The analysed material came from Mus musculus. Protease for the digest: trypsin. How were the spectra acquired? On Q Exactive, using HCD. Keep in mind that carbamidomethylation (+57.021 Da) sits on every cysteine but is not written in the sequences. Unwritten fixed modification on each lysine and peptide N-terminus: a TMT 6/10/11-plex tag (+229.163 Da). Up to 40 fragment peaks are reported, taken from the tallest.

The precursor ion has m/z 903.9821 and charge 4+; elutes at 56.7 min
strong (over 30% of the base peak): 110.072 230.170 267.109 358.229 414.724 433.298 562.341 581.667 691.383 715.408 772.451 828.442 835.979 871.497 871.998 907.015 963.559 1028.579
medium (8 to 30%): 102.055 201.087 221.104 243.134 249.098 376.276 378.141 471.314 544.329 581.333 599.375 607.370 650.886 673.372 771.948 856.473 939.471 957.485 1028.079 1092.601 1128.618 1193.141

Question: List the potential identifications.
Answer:
  QIEQEKSELQAALEEAEASLEHEEGK - 98%

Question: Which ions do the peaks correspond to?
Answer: y1 376.276 | y2 433.298 | y3 562.341 | y4 691.383 | y5 828.442 | y5(2+) 414.724 | y6 957.485 | b1 358.229 | b2 471.314 | b14(2+) 1028.579 | b16(2+) 1128.618 | b17(2+) 1193.141 | y3-18 544.329 | y4-18 673.372 | y6-18 939.471 | internal EA 201.087 | internal IE 243.134 | internal EH-18 249.098 | internal EH 267.109 | imm E 102.055 | imm H 110.072 | tag ion 230.170

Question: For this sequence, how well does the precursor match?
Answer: The calculated value is m/z 903.9767, and the resulting error is +6.0 ppm.